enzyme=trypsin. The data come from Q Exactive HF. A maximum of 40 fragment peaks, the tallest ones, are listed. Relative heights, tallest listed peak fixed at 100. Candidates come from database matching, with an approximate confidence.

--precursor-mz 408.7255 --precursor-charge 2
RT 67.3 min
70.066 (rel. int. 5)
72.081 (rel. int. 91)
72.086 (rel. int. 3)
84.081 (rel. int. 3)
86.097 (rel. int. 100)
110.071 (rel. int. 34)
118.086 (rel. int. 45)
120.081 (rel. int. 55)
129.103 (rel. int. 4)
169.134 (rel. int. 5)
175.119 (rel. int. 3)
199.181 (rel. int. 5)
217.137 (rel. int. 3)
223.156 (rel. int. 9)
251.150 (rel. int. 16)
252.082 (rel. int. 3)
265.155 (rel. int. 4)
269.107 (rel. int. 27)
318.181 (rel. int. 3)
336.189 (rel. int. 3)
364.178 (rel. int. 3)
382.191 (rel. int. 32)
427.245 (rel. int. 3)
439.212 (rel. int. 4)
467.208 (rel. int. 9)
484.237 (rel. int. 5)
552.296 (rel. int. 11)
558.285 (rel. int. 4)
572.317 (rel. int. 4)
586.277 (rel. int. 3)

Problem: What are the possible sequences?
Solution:
- IMHLGFV [probable]

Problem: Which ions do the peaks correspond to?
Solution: y1 +V at 118.086, y2 +F at 265.155, y5 +HLG at 572.317, b3 +IMH at 382.191, b5 +LG at 552.296, b3-H2O at 364.178, a2 at 217.137, HL-CO internal at 223.156, HL internal at 251.150, MH internal at 269.107, LGF internal at 318.181, MHLG internal at 439.212, Imm-V at 72.081, Imm-L/I at 86.097, Imm-H at 110.071, Imm-F at 120.081

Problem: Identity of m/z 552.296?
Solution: Identity of m/z 552.296: b5 - the first 5 residues (IMHLG), charge 1+.